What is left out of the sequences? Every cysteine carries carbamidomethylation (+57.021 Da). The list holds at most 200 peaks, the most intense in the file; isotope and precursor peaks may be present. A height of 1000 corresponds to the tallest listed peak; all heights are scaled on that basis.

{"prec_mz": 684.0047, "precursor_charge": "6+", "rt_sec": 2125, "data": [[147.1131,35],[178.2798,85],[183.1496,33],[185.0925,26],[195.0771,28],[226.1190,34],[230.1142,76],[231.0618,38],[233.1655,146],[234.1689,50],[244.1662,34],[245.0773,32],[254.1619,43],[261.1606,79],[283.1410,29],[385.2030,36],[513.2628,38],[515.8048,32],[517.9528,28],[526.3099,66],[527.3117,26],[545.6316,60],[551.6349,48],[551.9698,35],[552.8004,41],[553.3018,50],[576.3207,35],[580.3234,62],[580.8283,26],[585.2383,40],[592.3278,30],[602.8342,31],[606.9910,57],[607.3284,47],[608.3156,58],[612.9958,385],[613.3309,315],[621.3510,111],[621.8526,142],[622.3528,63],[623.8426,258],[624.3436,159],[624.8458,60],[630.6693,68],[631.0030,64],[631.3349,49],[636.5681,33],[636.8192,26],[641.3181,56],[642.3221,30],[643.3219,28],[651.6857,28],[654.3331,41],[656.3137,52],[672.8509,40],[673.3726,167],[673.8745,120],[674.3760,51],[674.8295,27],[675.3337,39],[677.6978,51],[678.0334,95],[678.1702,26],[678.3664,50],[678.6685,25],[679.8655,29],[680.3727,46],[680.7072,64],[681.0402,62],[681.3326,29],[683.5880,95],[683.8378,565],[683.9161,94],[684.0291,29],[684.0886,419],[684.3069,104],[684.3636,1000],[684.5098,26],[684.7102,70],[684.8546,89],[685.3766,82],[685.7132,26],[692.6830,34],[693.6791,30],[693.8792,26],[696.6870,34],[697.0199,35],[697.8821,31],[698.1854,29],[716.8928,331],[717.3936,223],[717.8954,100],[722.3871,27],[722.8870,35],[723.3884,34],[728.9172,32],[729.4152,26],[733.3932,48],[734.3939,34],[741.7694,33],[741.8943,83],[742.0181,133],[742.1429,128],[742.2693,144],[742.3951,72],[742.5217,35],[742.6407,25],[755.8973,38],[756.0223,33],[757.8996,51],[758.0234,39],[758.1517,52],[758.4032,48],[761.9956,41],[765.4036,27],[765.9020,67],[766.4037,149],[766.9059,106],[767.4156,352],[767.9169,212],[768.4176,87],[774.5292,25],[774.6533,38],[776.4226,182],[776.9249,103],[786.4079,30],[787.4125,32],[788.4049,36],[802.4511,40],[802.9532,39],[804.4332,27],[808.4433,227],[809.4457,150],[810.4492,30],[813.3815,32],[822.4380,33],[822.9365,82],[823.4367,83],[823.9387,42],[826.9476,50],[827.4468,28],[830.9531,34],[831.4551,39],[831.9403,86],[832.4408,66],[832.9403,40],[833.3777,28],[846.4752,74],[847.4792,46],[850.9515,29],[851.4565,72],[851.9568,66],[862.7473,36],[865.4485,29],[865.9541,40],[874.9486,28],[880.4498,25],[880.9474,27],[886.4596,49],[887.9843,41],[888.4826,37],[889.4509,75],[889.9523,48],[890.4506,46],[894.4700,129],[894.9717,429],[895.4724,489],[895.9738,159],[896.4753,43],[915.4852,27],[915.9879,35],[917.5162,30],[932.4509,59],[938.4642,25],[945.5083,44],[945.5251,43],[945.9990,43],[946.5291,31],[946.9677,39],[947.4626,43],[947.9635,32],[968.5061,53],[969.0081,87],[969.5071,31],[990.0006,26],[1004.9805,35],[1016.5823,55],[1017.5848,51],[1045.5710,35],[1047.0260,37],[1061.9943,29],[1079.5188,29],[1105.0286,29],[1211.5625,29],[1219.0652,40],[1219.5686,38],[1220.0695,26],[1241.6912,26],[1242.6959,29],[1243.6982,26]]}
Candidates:
* TQQLHPVLQKPSVFGNDSDDDDETSVSESLQREAAKK, 99%
Theoretical neutral mass: 4097.9778 Da; Backbone bonds with an ion: 21 of 36; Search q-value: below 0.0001; Protein match: Nuclear speckle splicing regulatory protein 1 (NSRP1, Q9H0G5); Position in protein: 16-52; Protein's organism: Homo sapiens; Measured neutral mass: 4097.985 Da; Order taken from the database: T1-Q2, Q3-H5, P6-V7, K10-V13, S29-K36
Assignments:
| m/z | ion |
|---|---|
| 147.1131 | y1 +K |
| 515.8048 | y9^2+ |
| 580.3234 | y10^2+ +E |
| 623.8426 | y11^2+ +S |
| 673.3726 | y12^2+ +V |
| 716.8928 | y13^2+ +S |
| 767.4156 | y14^2+ +T |
| 831.9403 | y15^2+ +E |
| 889.4509 | y16^2+ +D |
| 946.9677 | y17^2+ +D |
| 1061.9943 | y19^2+ +DD |
| 230.1142 | b2 +TQ |
| 608.3156 | b5 +QLH |
| 804.4332 | b7 +PV |
| 917.5162 | b8 +L |
| 1045.5710 | b9 +Q |
| 728.9172 | b13^2+ |
| 802.4511 | b14^2+ +F |
| 830.9531 | b15^2+ +G |
| 887.9843 | b16^2+ +N |
| 592.3278 | b16^3+ |
| 945.5083 | b17^2+ +D |
| 630.6693 | b17^3+ |
| 1219.0652 | b22^2+ |
| 822.9365 | y15-H2O^2+ |
| 880.4498 | y16-H2O^2+ |
| 938.4642 | y17-NH3^2+ |
| 787.4125 | b7-NH3 |
| 822.4380 | b15-NH3^2+ |
| 1017.5848 | a9 |
| 580.8283 | y10^2+ isotope |
| 624.3436 | y11^2+ isotope |
| 624.8458 | y11^2+ 2nd isotope |
| 631.0030 | b17^3+ isotope |
| 631.3349 | b17^3+ 2nd isotope |
| 673.8745 | y12^2+ isotope |
| 674.3760 | y12^2+ 2nd isotope |
| 717.3936 | y13^2+ isotope |
| 717.8954 | y13^2+ 2nd isotope |
| 729.4152 | b13^2+ isotope |
| 767.9169 | y14^2+ isotope |
| 768.4176 | y14^2+ 2nd isotope |
| 802.9532 | b14^2+ isotope |
| 823.4367 | y15-H2O^2+ isotope |
| 823.9387 | y15-H2O^2+ 2nd isotope |
| 831.4551 | b15^2+ isotope |
| 832.4408 | y15^2+ isotope |
| 832.9403 | y15^2+ 2nd isotope |
| 880.9474 | y16-H2O^2+ isotope |
| 888.4826 | b16^2+ isotope |
| 889.9523 | y16^2+ isotope |
| 890.4506 | y16^2+ 2nd isotope |
| 947.4626 | y17^2+ isotope |
| 947.9635 | y17^2+ 2nd isotope |
| 1219.5686 | b22^2+ isotope |
| 1220.0695 | b22^2+ 2nd isotope |

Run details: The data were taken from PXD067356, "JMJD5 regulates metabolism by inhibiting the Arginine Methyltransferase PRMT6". Organisms in this study: Homo sapiens and Mus musculus. Experimental condition: genotype: JMJD5 catalytically dead mutant. Protease: trypsin. Instrument used: Orbitrap Fusion Lumos. Fragmentation used: HCD.